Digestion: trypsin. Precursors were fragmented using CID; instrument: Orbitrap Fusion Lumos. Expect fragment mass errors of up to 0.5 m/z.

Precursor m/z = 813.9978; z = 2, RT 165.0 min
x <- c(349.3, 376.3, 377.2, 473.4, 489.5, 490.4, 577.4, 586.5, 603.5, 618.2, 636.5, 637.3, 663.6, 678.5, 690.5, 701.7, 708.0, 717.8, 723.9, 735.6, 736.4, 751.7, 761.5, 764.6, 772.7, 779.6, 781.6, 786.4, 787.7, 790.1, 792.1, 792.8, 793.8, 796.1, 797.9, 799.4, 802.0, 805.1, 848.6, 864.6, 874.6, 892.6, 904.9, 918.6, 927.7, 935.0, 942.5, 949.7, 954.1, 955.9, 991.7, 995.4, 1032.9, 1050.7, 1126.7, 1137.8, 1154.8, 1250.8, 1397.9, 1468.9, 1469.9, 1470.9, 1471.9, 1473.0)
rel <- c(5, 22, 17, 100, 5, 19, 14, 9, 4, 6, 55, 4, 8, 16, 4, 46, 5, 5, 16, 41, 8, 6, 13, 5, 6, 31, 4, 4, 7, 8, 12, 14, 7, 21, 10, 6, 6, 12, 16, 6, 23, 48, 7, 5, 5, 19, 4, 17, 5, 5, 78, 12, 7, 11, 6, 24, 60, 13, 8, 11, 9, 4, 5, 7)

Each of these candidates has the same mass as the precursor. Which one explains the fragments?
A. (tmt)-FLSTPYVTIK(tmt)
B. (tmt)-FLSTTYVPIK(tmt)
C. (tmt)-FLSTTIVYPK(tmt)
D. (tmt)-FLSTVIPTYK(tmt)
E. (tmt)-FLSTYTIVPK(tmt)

Answer: C, (tmt)-FLSTTIVYPK(tmt). In terms of matched b and y ions, the counts are 10 for A, 14 for B, 17 for C, 9 for D and 13 for E.

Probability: 99%
Fragment annotation: 376.3 (y1); 473.4 (y2); 636.5 (y3); 735.6 (y4); 848.6 (y5); 949.7 (y6); 1050.7 (y7); 1137.8 (y8); 1250.8 (y9); 490.4 (b2); 577.4 (b3); 678.5 (b4); 779.6 (b5); 892.6 (b6); 991.7 (b7); 1154.8 (b8); 761.5 (b5-H2O); 874.6 (b6-H2O); 349.3 (a1); 864.6 (a6); 1126.7 (a8); 805.1 (p-H2O(2+)); 637.3 (y3 M+1); 736.4 (y4 M+1)